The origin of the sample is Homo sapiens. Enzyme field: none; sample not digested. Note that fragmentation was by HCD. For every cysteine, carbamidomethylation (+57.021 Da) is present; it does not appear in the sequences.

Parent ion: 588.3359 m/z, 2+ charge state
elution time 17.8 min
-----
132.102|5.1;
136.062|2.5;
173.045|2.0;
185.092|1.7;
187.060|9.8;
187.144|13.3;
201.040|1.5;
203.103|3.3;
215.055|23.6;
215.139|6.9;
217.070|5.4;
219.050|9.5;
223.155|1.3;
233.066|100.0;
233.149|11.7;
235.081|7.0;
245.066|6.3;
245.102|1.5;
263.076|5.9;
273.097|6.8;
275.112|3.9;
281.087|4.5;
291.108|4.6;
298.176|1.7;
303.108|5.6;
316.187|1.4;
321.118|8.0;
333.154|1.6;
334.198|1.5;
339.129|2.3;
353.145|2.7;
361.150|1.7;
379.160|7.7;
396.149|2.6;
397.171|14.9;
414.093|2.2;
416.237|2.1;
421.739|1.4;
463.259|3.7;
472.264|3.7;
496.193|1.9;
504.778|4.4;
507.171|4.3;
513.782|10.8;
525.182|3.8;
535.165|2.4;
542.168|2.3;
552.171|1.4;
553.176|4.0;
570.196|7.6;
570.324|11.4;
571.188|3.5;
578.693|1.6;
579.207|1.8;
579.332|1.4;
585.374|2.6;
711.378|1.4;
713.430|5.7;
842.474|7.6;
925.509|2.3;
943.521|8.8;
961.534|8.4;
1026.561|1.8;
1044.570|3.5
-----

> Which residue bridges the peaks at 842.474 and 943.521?
It works out to 101.047, which fits threonine (T) (residue mass 101.048).

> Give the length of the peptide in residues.
Number of residues: 10.

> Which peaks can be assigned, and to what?
y1 132.102, y2 233.149, y3 334.198, y8 961.534, b2 215.139, b3 316.187, b5 585.374, b6 713.430, b7 842.474, b7^2 421.739, b8 943.521, b8^2 472.264, b9 1044.570, b3-H2O 298.176, b8-H2O 925.509, b8-H2O^2 463.259, b9-H2O 1026.561, b9-H2O^2 513.782, a2 187.144, precursor-H2O^2 579.332

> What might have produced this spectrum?
#1 TITRLQETTL (99%)

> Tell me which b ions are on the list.
b2, b3, b5, b6, b7, b8 and b9.

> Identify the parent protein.
Lysosomal alpha-mannosidase (MAN2B1, O00754), residues 947 to 956.

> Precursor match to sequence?
The calculated m/z is 588.3352, so the error is +1.3 ppm.

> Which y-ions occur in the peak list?
y1, y2, y3 and y8.